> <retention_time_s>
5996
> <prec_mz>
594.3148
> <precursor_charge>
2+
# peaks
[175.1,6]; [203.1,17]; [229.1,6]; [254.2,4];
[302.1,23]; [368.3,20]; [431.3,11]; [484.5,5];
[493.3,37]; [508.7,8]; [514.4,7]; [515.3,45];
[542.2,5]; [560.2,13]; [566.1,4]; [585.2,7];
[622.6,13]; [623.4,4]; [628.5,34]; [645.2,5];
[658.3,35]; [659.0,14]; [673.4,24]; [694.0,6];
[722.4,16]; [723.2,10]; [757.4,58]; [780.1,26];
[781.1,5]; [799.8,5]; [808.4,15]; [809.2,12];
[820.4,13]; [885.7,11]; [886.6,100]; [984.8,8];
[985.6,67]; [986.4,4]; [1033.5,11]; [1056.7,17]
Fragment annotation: 175.1 = a2, 203.1 = b2, 254.2 = y2, 302.1 = b3, 368.3 = y3, 431.3 = b4, 484.5 = y8-H2O++, 493.3 = y8++, 515.3 = y4, 542.2 = b5-H2O, 560.2 = b5, 628.5 = y5, 673.4 = b6, 757.4 = y6, 820.4 = b7, 886.6 = y7, 985.6 = y8, 1033.5 = b9, 1056.7 = y9
Top hit: MAVEEIFNVK(+8.01) (99%)
Elemental formula: C47[13C]6H86N10[15N]2O16S | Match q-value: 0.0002 | Protein: Large ribosomal subunit protein uL23 (rplW, A6QJ90) | Location: 40-49 | Measured neutral mass: 1186.615 Da

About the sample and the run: Organism(s): Staphylococcus aureus subsp. aureus str. Newman. Digested with trypsin. Which fragmentation method? CID. Fragment m/z values are accurate only to about 0.5.